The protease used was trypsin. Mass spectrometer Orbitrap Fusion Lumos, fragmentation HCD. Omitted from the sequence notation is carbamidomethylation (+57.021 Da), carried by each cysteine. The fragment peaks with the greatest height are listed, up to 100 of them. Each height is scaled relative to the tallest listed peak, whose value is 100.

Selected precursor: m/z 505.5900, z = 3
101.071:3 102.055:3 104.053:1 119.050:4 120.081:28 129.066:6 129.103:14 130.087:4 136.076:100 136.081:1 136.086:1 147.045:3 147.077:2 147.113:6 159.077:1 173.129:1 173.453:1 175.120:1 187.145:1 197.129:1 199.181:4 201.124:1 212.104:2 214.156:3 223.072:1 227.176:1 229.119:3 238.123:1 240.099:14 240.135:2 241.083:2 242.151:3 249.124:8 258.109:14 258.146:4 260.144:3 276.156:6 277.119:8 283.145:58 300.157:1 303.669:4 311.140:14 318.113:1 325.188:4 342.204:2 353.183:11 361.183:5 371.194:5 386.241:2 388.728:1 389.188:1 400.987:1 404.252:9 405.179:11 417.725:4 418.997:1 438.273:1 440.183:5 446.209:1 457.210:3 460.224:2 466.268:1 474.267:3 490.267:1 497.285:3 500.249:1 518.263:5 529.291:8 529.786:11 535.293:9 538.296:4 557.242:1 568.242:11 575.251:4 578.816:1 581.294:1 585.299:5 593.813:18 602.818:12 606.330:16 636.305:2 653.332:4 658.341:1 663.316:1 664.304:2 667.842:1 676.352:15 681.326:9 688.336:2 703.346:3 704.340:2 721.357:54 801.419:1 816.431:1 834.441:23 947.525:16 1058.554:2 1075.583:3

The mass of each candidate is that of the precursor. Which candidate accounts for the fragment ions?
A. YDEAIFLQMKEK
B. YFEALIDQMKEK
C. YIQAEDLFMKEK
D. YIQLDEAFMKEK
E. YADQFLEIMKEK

Option B: YFEALIDQMKEK.

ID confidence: almost certain, 99%
Peak identities: 147.11: y1; 276.16: y2; 404.25: y3; 535.29: y4; 1075.58: y9; 538.30: y9++; 602.82: y10++; 676.35: y11++; 311.14: b2; 440.18: b3; 129.10: y1-H2O; 130.09: y1-NH3; 258.15: y2-H2O; 386.24: y3-H2O; 518.26: y4-NH3; 1058.55: y9-NH3; 529.29: y9-H2O++; 529.79: y9-NH3++; 593.81: y10-H2O++; 667.84: y11-NH3++; 283.15: a2; 199.18: int. LI-CO; 201.12: int. ID-CO; 227.18: int. LI; 229.12: int. ID; 249.12: int. FE-CO; 260.14: int. MK; 277.12: int. FE; 342.20: int. LID; 389.19: int. MKE; 101.07: Imm-Q; 102.06: Imm-E; 104.05: Imm-M; 120.08: Imm-F; 136.08: Imm-Y